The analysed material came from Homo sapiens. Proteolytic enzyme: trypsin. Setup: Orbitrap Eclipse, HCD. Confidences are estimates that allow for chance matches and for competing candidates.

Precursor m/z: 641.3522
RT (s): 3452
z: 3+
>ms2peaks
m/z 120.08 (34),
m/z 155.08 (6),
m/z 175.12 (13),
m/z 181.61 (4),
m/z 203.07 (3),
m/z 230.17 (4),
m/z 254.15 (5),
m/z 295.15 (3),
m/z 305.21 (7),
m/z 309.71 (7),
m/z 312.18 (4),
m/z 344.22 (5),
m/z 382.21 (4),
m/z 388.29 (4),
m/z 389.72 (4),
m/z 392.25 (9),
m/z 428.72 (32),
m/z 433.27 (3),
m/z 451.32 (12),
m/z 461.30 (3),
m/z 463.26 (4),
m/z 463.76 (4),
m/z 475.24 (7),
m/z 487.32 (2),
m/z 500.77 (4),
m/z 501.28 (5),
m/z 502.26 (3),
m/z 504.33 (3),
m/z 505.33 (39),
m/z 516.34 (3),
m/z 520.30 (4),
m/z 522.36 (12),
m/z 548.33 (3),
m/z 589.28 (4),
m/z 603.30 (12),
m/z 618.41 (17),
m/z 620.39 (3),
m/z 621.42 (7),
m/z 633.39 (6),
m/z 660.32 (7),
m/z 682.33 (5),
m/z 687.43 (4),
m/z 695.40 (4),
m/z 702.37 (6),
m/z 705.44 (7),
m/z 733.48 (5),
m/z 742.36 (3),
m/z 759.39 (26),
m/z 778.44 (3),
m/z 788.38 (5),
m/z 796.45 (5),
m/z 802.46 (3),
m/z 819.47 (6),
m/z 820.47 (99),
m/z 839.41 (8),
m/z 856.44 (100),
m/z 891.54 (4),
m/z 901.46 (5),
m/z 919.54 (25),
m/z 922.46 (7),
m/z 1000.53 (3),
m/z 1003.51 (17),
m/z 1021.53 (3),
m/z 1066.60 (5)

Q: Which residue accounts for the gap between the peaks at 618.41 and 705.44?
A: Peak-to-peak difference 87.03; matches serine (S), residue mass 87.03.

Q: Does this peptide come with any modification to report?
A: Yes. To report: a TMTpro tag on the N-terminus.

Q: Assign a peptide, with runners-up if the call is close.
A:
  [TMTpro]-SLLSDVFPGVQYHR, 99%

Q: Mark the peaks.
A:
120.08 immonium F
155.08 internal PG
175.12 y1
203.07 internal SD
254.15 internal PGV
295.15 y2-NH3
305.21 tag ion
312.18 y2
382.21 internal PGVQ
392.25 b1
428.72 y7^2+
475.24 y3
487.32 b2-H2O
502.26 y8^2+
505.33 b2
603.30 y4
618.41 b3
682.33 internal PGVQYH
687.43 b4-H2O
702.37 y5
705.44 b4
742.36 y6-NH3
759.39 y6
802.46 b5-H2O
820.47 b5
839.41 y7-NH3
856.44 y7
891.54 a6
919.54 b6
1003.51 y8
1066.60 b7

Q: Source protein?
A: Cytoplasmic dynein 1 heavy chain 1 (DYNC1H1, Q14204), residues 2159 to 2172.

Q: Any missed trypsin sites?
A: None present.